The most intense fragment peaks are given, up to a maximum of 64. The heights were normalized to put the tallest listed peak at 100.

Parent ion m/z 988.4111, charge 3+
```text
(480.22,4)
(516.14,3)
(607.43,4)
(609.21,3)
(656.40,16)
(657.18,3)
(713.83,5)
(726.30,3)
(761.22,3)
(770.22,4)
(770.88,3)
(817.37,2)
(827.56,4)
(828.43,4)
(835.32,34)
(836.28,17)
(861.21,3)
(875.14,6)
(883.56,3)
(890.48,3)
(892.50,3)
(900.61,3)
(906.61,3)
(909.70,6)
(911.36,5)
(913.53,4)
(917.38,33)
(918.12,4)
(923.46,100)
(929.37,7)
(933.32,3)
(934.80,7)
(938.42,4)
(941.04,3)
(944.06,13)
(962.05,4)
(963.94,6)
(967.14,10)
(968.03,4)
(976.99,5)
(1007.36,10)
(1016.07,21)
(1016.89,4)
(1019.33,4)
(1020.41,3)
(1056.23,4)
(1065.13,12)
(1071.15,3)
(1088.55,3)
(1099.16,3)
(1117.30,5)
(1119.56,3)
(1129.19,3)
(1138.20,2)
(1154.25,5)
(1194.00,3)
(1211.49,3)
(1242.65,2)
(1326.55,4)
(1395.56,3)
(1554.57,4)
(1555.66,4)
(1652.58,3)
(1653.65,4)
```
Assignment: [TMT6plex]-GQTPLTEGS[Phospho]EDLDGHS[Phospho]DPEESFAR, likely or [TMT6plex]-GQTPLT[Phospho]EGSEDLDGHS[Phospho]DPEESFAR, unlikely
Source protein: Reticulophagy regulator 3 (RETREG3, Q86VR2); Location: 305-328
Marked peaks, assuming the first:
mz,ion
923.46,b(15)++
835.32,y(7)
1016.07,b(17)-H3PO4++
836.28,y(7) isotope
656.40,y(11)++
1065.13,b(17)++
967.14,y(16)-H2O++ or y(16)-NH3++
1007.36,b(16)++
875.14,b(15)-H3PO4++
713.83,y(12)++
1117.30,y(9)
938.42,b(7)-H2O
607.43,y(11)-H3PO4++
770.22,y(13)++
1653.65,b(13) isotope
480.22,y(4)
1019.33,y(9)-H3PO4
1326.55,b(11)-H3PO4
933.32,y(8)-NH3
609.21,y(5)
516.14,b(3)
1652.58,b(13)
1129.19,b(19)-H3PO4++
1020.41,y(9)-H3PO4 isotope
1211.49,b(10)-H3PO4
1119.56,y(19)++
892.50,y(15)++
726.30,b(5)
817.37,y(7)-H2O
1242.65,b(20)++

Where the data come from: In terms of species, the sample is from Homo sapiens. Conditions of this sample: material: liver biopsy; clinical group: chronic hepatitis C virus infection; treatment: before and after direct-acting antiviral therapy mixed in TMT plex. Instrument used: Orbitrap Fusion. Expect fragment mass errors of up to 0.5 m/z.